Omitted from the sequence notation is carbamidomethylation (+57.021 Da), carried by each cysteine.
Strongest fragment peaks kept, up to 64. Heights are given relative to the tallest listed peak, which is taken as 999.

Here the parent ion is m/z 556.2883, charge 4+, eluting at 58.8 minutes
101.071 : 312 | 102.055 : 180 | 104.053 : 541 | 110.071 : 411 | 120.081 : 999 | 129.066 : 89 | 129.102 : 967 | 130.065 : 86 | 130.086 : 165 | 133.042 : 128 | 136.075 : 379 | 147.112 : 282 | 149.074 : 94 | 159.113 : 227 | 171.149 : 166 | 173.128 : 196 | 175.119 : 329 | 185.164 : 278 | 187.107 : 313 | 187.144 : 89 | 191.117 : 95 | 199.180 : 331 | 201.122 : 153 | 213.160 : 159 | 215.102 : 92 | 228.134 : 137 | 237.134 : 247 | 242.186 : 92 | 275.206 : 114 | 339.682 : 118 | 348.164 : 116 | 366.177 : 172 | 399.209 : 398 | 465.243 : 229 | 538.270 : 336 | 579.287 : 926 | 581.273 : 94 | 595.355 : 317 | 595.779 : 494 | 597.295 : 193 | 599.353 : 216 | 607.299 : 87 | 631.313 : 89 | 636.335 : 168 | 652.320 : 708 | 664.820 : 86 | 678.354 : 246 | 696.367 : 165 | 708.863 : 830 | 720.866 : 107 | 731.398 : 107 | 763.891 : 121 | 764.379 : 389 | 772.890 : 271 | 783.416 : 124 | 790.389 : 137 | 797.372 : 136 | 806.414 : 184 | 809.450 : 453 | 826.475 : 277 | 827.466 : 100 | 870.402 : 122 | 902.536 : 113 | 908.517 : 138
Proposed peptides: {"HVEVNVQLIDEYIRDHSR": "secure"}
Mods: none | Monoisotopic mass: 2221.1240 Da | Precursor mass error: +0.1 ppm | Matched intensity: 47% | Backbone bonds with an ion: 12 of 17 | Species: Homo sapiens | Measured neutral mass: 2221.124 Da | Residues whose order the peaks leave open: H1-V2, E11-Y12, I13-D15, H16-S17
Matched peaks: 579.29 [b5], 708.86 [y11²⁺], 652.32 [y10²⁺], 595.78 [y9²⁺], 110.07 [H immonium], 399.21 [y3], 764.38 [y12-NH3²⁺], 136.08 [Y immonium], 538.27 [y8²⁺], 175.12 [y1], 101.07 [Q immonium], 772.89 [y12²⁺], 237.13 [b2], 678.35 [b6], 465.24 [b4], 806.41 [b7], 102.06 [E immonium], 366.18 [b3], 228.13 [int(VQ)], 783.42 [y6], 763.89 [y12-H2O²⁺], 339.68 [b6²⁺], 348.16 [b3-H2O]

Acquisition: The origin of the sample is Homo sapiens. Experimental condition: material: ejaculated spermatozoa. Digestion protease: trypsin. Fragmentation by HCD.